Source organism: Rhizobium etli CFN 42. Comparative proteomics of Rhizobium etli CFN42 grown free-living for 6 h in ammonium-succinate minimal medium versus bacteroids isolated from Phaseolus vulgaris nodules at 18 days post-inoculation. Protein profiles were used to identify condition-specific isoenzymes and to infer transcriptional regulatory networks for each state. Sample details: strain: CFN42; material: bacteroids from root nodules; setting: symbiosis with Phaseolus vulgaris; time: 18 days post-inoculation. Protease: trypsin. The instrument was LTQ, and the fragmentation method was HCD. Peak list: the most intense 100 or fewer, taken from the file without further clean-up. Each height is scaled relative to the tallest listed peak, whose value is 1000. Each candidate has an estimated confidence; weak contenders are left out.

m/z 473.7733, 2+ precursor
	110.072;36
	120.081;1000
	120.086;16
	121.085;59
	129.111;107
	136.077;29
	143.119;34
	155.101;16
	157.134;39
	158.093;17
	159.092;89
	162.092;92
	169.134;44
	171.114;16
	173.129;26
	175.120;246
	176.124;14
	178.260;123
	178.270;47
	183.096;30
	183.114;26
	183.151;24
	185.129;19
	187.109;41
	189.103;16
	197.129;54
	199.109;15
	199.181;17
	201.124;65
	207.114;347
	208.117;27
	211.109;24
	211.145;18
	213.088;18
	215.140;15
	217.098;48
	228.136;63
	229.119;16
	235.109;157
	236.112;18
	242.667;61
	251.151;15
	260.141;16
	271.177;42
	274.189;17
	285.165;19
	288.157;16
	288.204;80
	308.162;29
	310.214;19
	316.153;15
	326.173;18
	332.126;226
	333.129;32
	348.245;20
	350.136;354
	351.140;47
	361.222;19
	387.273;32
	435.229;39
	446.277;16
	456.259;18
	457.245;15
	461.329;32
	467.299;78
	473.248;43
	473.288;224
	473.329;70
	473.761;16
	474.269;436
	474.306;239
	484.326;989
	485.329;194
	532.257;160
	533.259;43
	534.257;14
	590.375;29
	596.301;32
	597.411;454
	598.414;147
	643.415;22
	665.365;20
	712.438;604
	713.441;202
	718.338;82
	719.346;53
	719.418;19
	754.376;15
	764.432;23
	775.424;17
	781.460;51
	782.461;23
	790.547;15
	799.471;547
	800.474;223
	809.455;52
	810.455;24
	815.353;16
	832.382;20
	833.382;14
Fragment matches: y1 175.120 | y2 288.204 | y3 387.273 | y4 484.326 | y4++ 242.667 | y5 597.411 | y6 712.438 | y7 799.471 | b2 235.109 | b3 350.136 | y1-NH3 158.093 | y2-NH3 271.177 | y4-NH3 467.299 | y7-H2O 781.460 | b2-H2O 217.098 | b3-H2O 332.126 | a2 207.114 | PV-CO internal 169.134 | LP-CO internal 183.151 | PV internal 197.129 | DL-CO internal 201.124 | LP internal 211.145 | DL internal 229.119 | LPV internal 310.214 | SDL internal 316.153 | DLP internal 326.173 | immonium F 120.081 | immonium F iso1 121.085 | y1 iso1 176.124 | a2 iso1 208.117 | b2 iso1 236.112 | b3-H2O iso1 333.129 | b3 iso1 351.140 | y4 iso1 485.329 | y5 iso1 598.414 | y6 iso1 713.441 | y7-H2O iso1 782.461 | y7 iso1 800.474
Proposed sequence: FSDLPVIR (prob. 99%)
Mods: none
Monoisotopic mass: 945.5284 Da
Error: +3.9 ppm
Bond coverage: 7 of 7
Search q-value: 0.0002